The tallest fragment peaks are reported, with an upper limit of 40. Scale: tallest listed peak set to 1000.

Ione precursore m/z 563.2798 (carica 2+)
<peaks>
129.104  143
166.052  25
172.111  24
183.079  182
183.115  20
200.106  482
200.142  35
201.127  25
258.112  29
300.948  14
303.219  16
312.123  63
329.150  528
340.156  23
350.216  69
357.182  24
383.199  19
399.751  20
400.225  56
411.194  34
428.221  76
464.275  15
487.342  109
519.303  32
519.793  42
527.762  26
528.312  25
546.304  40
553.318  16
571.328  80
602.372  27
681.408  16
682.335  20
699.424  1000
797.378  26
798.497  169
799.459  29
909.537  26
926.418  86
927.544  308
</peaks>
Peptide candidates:
1. AKEDTFMQR (confidence 0.90)
Elemental formula: C47H76N14O16S; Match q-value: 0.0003; Source protein: Component of an iron-sulfur oxidase (lutB, A0A1D2KNF7); Residues: 17-25; Precursor neutral mass: 1124.545 Da
Identified fragments:
  183.115 b2-NH3
  200.142 b2
  527.762 y8++
  682.335 y5
  926.418 y7

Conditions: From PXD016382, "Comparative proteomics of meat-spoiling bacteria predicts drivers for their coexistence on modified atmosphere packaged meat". Experimental condition: material: bacterial cells; medium: meat simulation medium; time: exponential growth phase. Proteolysis: trypsin. Fragmentation by HCD; spectra measured on Q Exactive HF-X.